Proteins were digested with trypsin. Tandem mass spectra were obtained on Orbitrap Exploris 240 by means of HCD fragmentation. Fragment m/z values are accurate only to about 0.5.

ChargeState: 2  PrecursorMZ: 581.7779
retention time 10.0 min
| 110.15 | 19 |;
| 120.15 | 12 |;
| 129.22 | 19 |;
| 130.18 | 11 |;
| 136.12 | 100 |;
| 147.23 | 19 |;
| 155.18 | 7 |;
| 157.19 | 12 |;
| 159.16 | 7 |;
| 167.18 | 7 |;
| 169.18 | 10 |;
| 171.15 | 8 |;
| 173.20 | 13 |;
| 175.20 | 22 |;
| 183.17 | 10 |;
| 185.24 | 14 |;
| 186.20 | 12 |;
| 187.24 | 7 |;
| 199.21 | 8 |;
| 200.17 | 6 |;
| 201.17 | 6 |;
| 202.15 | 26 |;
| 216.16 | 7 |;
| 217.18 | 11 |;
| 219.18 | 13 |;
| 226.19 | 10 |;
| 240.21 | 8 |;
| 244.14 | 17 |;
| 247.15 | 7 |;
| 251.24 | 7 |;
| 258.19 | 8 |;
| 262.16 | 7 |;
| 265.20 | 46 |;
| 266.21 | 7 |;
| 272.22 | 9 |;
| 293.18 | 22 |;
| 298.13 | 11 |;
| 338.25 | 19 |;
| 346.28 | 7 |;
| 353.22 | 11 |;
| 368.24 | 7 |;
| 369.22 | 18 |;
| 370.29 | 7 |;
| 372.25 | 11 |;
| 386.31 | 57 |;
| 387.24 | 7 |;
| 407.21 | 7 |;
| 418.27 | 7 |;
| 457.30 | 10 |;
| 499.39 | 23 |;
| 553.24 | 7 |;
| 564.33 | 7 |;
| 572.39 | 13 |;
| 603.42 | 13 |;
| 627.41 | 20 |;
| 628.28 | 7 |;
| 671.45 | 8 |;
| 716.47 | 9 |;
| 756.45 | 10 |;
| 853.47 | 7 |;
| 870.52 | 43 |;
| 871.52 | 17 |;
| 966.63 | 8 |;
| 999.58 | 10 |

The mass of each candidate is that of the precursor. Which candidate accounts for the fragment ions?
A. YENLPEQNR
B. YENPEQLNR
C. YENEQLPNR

Answer: C
Counting the matched b and y ions gives 6 for A, 7 for B and 9 for C.

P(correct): 99%
What each peak is:
y1-18	157.19
y1	175.20
a2	265.20
y2-17	272.22
b2	293.18
y3-18	368.24
y3-17	369.22
y3	386.31
y3 M+1	387.24
b3	407.21
y4	499.39
y5	627.41
y5 M+1	628.28
y6	756.45
y7-17	853.47
y7	870.52
y7 M+1	871.52
y8	999.58